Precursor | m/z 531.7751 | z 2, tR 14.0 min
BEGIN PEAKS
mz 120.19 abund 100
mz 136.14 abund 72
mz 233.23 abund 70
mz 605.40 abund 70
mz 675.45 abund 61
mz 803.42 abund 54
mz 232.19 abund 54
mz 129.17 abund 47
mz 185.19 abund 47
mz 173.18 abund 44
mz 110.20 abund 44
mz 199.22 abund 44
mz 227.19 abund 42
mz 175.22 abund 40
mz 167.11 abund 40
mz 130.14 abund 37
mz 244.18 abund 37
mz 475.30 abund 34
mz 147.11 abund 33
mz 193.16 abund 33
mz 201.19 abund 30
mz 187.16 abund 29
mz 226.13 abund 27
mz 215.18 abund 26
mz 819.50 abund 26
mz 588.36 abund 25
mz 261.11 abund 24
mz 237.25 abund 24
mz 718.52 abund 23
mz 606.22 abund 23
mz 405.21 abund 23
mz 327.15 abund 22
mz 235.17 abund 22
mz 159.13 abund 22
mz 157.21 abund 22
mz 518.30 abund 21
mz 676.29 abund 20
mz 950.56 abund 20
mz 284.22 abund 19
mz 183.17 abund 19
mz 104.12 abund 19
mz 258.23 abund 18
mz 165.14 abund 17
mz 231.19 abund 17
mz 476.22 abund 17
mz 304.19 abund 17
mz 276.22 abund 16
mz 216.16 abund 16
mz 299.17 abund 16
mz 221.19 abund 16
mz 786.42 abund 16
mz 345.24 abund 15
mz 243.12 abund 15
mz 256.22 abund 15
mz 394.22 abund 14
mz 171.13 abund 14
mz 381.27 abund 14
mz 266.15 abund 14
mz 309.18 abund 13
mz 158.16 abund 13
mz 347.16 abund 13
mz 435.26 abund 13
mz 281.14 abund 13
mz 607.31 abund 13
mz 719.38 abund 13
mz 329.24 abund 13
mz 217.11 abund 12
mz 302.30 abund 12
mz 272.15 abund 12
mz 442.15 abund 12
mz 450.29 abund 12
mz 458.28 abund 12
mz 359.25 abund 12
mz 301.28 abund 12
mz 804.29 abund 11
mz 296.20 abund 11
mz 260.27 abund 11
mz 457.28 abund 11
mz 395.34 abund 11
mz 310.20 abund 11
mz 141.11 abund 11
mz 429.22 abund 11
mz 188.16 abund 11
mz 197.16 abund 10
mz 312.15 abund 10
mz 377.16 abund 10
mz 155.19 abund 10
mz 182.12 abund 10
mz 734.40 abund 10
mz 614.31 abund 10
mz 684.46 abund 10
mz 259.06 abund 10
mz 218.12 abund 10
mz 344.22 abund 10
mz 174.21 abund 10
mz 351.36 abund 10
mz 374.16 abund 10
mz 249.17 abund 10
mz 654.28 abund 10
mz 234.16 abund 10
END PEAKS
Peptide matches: {"ENTLSLTER": "very high"}
Modified residues: none
Monoisotopic mass: 1061.5353 Da
Mass error: +0.3 ppm
Backbone bonds with an ion: 7 of 8
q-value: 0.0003
Protein match: Presenilin (LOC413169, A0A7M7R8A0)
Residues the ladder does not order: E1-N2
Peaks accounted for: 175.22 = y1; 304.19 = y2; 405.21 = y3; 518.30 = y4; 605.40 = y5; 718.52 = y6; 819.50 = y7; 244.18 = b2; 345.24 = b3; 458.28 = b4; 157.21 = y1-H2O; 226.13 = b2-H2O; 227.19 = b2-NH3; 327.15 = b3-H2O; 606.22 = y5+i; 719.38 = y6+i

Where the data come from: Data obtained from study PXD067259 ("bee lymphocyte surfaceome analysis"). In terms of species, the sample is from Apis mellifera. Recorded for this sample: material: hemocytes; extract: cell-surface tryptic shaving peptides. Proteolytic enzyme: trypsin. Acquisition details: instrument Orbitrap Exploris 240, fragmentation HCD. Fragment tolerance: 0.5 m/z.